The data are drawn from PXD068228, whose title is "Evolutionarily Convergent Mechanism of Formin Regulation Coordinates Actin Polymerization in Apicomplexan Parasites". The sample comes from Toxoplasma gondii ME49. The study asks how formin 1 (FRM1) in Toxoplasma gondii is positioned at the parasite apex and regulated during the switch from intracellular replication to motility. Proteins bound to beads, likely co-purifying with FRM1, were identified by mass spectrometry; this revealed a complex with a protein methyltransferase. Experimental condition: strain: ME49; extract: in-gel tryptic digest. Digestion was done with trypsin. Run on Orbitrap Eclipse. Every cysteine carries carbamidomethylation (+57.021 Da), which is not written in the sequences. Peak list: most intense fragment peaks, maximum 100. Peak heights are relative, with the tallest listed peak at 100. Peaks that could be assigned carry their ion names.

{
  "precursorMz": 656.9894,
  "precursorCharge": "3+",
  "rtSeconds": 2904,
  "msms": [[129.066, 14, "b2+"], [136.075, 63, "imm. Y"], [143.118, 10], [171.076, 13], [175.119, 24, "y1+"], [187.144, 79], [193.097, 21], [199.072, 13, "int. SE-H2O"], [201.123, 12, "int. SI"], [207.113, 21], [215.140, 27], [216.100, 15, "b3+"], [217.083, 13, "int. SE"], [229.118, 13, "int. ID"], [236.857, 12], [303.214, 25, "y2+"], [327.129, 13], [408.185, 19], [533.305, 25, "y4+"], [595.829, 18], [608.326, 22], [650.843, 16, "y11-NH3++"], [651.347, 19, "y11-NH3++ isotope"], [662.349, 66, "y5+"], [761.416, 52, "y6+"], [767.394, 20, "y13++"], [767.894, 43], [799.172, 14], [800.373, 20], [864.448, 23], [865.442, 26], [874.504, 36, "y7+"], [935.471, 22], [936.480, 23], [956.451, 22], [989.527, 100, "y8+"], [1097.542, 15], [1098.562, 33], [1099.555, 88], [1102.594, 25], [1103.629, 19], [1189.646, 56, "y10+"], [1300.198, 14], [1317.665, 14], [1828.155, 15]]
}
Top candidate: AGSGYSEQSIDLVETEKR
How sure: 99%
Competing matches: none
Modified residues: none; Molecular formula: C82H133N23O33; Monoisotopic mass: 1967.9436 Da; Source protein: RRP12 HEAT domain-containing protein (TGME49_202980, S8GNM8); Species: Toxoplasma gondii; Residues whose order the peaks leave open: A1-G2, G4-Y5, S6-Q8, S9-I10, T15-E16